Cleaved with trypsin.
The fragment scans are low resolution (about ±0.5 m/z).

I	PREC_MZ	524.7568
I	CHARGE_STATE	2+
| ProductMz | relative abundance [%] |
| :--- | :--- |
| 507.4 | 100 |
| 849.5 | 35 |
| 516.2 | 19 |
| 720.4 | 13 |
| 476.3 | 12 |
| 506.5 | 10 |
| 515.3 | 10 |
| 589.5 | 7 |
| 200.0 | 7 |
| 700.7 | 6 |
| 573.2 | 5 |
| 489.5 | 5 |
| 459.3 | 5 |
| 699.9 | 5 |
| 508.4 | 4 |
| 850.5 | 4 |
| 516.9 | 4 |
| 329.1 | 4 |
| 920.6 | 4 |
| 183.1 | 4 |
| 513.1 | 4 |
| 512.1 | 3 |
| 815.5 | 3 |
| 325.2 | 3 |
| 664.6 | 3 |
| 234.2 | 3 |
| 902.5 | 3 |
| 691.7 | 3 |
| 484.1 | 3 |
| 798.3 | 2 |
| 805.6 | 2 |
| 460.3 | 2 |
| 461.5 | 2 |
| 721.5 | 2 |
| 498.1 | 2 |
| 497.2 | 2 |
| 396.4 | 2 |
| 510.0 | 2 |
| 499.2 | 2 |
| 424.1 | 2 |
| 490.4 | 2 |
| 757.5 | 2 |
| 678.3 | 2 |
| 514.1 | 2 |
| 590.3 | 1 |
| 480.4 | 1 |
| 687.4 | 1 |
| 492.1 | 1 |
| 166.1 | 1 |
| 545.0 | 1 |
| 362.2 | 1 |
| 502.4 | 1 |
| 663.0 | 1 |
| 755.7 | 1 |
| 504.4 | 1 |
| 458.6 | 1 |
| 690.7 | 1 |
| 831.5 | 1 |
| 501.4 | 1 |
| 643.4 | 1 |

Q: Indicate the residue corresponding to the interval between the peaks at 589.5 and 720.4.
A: It works out to 130.9, which fits methionine (M) (residue mass 131.0).

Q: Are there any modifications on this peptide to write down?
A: No, none.

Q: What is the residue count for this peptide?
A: It has 9 residues.

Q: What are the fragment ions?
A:
ion	m/z
y(2)	234.2
y(4)	476.3
y(5)	589.5
y(6)	720.4
y(7)	849.5
b(2)	200.0
b(3)	329.1
b(5)	573.2
b(7)	815.5
b(8)	902.5
y(4)-NH3	459.3
b(2)-NH3	183.1
b(7)-NH3	798.3
precursor-H2O++	515.3
y(5) 13C	590.3
y(6) 13C	721.5
y(7) 13C	850.5

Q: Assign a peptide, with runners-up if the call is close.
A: {"AQEMLNQSK": "secure, 99%"}

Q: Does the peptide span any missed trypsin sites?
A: Missed sites: 0.

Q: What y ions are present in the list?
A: y2, y4, y5, y6 and y7.

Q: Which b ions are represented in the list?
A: b2, b3, b5, b7 and b8.